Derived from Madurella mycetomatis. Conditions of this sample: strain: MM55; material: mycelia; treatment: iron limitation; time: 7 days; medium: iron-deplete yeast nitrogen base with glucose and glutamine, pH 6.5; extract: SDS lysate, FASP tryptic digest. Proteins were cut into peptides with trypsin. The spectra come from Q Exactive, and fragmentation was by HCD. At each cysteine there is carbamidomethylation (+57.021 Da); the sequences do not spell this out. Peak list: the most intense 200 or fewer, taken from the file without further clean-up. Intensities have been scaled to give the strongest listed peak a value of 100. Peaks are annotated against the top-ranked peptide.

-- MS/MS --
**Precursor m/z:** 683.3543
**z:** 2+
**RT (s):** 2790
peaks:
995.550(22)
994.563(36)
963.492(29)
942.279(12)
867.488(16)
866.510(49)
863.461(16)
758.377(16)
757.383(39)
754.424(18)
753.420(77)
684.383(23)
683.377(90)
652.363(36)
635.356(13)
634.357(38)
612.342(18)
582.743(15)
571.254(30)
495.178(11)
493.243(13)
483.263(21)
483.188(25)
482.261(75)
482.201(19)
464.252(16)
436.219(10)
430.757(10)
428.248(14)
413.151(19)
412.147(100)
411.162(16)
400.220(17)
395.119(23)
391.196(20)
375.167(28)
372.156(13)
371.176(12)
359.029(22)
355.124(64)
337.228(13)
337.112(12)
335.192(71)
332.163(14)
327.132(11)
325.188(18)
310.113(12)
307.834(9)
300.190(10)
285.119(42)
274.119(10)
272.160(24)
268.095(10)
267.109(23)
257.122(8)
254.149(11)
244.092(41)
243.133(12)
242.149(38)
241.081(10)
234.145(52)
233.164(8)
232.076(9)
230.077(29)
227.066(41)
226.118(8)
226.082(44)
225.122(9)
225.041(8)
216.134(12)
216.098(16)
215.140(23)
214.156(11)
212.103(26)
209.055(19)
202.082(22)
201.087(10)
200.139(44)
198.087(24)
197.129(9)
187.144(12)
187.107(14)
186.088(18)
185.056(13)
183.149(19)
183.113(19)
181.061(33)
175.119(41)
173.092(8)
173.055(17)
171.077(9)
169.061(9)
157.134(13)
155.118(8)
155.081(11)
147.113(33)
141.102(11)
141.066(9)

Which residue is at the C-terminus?
K, that is, lysine.

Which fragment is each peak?
b4-17 (412.147); y7 (753.420); y4 (482.261); y3 (335.192); b3-17 (355.124); y2 (234.145); y8 (866.510); b2-18 (226.082); b2 (244.092); b2-17 (227.066); internal GAI (242.149); y6-18 (634.357); y6 (652.363); y10 (994.563); y1 (147.113); b5-17 (483.188); internal ITG (272.160); internal IT (215.140); y4 M+1 (483.263); b4-17 M+1 (413.151); b5-18 (482.201); y7 M+1 (754.424); internal QG (186.088); b4-18 (411.162); y4-18 (464.252); a2 (216.098); y6-18 M+1 (635.356); b3 (372.156); internal IT-28 (187.144); y2-18 (216.134); internal ITG-18 (254.149); internal IT-18 (197.129)

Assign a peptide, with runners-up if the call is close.
QDQGAITGIFTSK
Reliability: 0.99
Other contenders: none in contention

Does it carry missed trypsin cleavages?
It has none.

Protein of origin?
Meiotically up-regulated gene 70 protein (MMYC01_205395, A0A175W073), residues 286 to 298.

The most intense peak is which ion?
The annotation at m/z 412.147 is b4-17, which stands for the first 4 residues (QDQG), charge 1+ after loss of ammonia.